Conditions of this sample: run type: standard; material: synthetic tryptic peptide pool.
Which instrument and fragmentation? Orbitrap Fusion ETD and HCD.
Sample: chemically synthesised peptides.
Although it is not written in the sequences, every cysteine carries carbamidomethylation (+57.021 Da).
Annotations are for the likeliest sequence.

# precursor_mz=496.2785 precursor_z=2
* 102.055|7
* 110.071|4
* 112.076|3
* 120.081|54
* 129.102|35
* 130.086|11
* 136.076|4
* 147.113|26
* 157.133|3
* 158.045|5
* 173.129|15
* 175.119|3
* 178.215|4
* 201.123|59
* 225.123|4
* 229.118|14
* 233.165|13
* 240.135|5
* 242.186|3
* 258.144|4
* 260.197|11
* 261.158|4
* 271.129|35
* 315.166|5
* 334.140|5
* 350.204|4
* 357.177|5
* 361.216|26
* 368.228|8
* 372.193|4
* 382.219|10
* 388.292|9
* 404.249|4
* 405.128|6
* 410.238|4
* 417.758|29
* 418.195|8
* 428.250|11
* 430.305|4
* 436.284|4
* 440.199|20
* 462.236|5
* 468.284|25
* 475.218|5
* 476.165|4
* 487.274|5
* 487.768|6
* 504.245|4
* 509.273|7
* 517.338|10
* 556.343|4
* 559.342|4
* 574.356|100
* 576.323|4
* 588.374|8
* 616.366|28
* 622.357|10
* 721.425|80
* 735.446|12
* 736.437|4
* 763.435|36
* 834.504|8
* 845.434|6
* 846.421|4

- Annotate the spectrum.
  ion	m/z
immonium E	102.055
immonium F	120.081
y1-H2O	129.102
y1-NH3	130.086
y1	147.113
b1	158.045
int. LF-CO	233.165
int. EK-H2O	240.135
y2-H2O	242.186
int. EK	258.144
y2	260.197
int. LF	261.158
b2	271.129
int. GEK	315.166
int. FGE	334.140
y6 2+	361.216
y3	388.292
y7 2+	417.758
b3	418.195
int. GEKI	428.250
int. FGEK	462.236
b4	475.218
parent-H2O 2+	487.274
parent-NH3 2+	487.768
y4	517.338
y5-H2O	556.343
y5	574.356
y6	721.425
y7	834.504
b7	845.434

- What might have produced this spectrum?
  (ac)-DLFGEKIK
Conf.: strong, 85%
Other possibilities: nothing close

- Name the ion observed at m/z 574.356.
  The peak at m/z 574.356 is assigned to y5, which represents the last 5 residues (GEKIK), charge 1+.

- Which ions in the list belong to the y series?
  y1, y2, y3, y4, y5, y6 and y7.